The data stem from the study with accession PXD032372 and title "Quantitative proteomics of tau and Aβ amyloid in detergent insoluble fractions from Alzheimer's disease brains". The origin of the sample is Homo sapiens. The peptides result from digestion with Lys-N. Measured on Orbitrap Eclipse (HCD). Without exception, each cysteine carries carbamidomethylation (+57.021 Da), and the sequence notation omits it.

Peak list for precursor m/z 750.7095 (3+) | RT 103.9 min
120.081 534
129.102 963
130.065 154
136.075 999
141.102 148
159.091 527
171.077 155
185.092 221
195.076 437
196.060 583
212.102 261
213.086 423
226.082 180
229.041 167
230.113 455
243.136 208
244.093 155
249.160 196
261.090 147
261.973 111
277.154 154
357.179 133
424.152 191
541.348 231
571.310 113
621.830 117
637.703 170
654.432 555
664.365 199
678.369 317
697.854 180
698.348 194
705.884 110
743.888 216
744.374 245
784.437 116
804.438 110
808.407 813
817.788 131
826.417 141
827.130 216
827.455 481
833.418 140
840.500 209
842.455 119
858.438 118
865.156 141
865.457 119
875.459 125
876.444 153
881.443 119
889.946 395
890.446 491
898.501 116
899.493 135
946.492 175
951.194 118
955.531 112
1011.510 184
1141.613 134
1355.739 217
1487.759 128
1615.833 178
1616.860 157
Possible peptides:
#1 KNKGIIWGEDTLMEYLENP (very strong)
Mods: none; Molecular formula: C101H156N24O32S; Precursor mass error: +1.3 ppm; Intensity explained: 46%; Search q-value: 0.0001; From protein: Cytochrome c (CYCS, P99999); Location: 54-72; Measured neutral mass: 2249.107 Da; Order not fixed by the main ion series: K1-I5, G8-D10, N18-P19
Ion assignments:
120.081 534 unassigned
129.102 963 unassigned
130.065 154 unassigned
136.075 999 imm(Y)
141.102 148 unassigned
159.091 527 imm(W)
171.077 155 unassigned
185.092 221 unassigned
195.076 437 unassigned
196.060 583 unassigned
212.102 261 y2-H2O
213.086 423 y2-NH3
226.082 180 unassigned
229.041 167 unassigned
230.113 455 y2
243.136 208 unassigned
244.093 155 unassigned
249.160 196 unassigned
261.090 147 unassigned
261.973 111 unassigned
277.154 154 unassigned
357.179 133 int. LEN
424.152 191 int. MEY
541.348 231 b5
571.310 113 b10^2
621.830 117 b11^2
637.703 170 unassigned
654.432 555 b6
664.365 199 unassigned
678.369 317 b12^2
697.854 180 unassigned
698.348 194 unassigned
705.884 110 unassigned
743.888 216 b13^2
744.374 245 unassigned
784.437 116 unassigned
804.438 110 unassigned
808.407 813 b14^2
817.788 131 unassigned
826.417 141 unassigned
827.130 216 unassigned
827.455 481 unassigned
833.418 140 unassigned
840.500 209 b7
842.455 119 unassigned
858.438 118 unassigned
865.156 141 unassigned
865.457 119 unassigned
875.459 125 unassigned
876.444 153 unassigned
881.443 119 b15-NH3^2
889.946 395 b15^2
890.446 491 b15^2+i
898.501 116 unassigned
899.493 135 unassigned
946.492 175 b16^2
951.194 118 unassigned
955.531 112 unassigned
1011.510 184 unassigned
1141.613 134 b10
1355.739 217 b12
1487.759 128 unassigned
1615.833 178 b14
1616.860 157 unassigned